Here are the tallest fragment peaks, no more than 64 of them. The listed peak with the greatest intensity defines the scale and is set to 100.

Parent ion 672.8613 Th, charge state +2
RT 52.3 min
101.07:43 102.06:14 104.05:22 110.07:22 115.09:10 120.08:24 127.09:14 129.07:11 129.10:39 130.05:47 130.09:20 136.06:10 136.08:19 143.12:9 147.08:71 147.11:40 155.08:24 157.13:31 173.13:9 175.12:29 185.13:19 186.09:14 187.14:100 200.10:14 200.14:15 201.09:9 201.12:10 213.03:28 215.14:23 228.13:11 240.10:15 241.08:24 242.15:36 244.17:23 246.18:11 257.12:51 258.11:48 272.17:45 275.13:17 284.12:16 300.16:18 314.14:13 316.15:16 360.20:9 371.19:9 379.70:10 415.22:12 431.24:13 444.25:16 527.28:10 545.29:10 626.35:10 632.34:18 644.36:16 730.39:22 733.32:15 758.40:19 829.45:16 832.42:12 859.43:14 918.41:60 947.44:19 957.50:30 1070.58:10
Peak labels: 147.08 y(1) +Q, 275.13 y(2) +Q, 444.25 b(4), 545.29 b(5) +T, 644.36 b(6) +V, 758.40 b(7) +N, 379.70 b(7)(2+), 829.45 b(8) +A, 415.22 b(8)(2+), 957.50 b(9) +Q, 1070.58 b(10) +L, 129.07 y(1)-H2O, 130.05 y(1)-NH3, 257.12 y(2)-H2O, 258.11 y(2)-NH3, 371.19 y(3)-NH3, 527.28 b(5)-H2O, 626.35 b(6)-H2O, 314.14 int NAQ, 316.15 int SEV, 101.07 imm. Q, 102.06 imm. E
Match: KSEVTVNAQLQQ
Confidence: high, 99%
Lower-ranked matches: nothing close
Modifications: none
Molecular formula: C56H97N17O21
Monoisotopic mass: 1343.7045 Da
Share of listed intensity explained: 35%
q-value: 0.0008
Specificity: one end was not made by the enzyme

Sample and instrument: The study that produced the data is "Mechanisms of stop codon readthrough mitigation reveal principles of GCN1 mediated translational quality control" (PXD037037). Species listed for the study: Caenorhabditis elegans and Homo sapiens. Cleaved with trypsin. Peptides were fragmented with HCD and the spectra were recorded on Q Exactive HF.